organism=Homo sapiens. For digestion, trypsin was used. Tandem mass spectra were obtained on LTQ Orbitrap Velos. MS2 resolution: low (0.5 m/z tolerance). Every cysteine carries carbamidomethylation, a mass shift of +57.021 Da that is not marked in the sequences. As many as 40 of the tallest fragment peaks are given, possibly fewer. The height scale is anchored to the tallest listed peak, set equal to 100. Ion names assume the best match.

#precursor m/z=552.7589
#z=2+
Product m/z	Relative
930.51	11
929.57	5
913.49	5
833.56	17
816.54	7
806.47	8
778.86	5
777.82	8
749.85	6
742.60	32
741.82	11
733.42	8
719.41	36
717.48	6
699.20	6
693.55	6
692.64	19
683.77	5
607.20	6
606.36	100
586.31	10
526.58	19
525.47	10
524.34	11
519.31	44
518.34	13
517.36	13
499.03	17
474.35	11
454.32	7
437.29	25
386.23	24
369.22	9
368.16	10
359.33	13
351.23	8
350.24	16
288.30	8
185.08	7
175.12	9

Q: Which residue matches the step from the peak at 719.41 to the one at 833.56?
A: The peaks are 114.15 apart, matching asparagine (N) with residue mass 114.04.

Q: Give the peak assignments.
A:
* 175.12 = y1+
* 288.30 = y2+
* 359.33 = y3+
* 519.31 = y4+
* 606.36 = y5+
* 719.41 = y6+
* 833.56 = y7+
* 474.35 = y8++
* 386.23 = b3+
* 586.31 = b5+
* 816.54 = y7-NH3+
* 929.57 = y8-H2O+
* 368.16 = b3-H2O+
* 913.49 = b8-NH3+
* 930.51 = b8+ or y8-NH3+
* 607.20 = y5+ isotope

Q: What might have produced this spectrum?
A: [Acetyl]-DNNLSCALR (confidence 85%); anything else (confidence 15%)

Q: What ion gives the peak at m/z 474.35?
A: Assignment for m/z 474.35: y8++, i.e. the last 8 residues (NNLSCALR), charge 2+.

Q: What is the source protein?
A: SH3 and PX domain-containing protein 2A (SH3PXD2A, Q5TCZ1), residues 990 to 998.

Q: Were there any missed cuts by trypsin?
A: Zero.

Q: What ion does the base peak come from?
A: The signal at m/z 606.36 is annotated y5+: the last 5 residues (SCALR), charge 1+.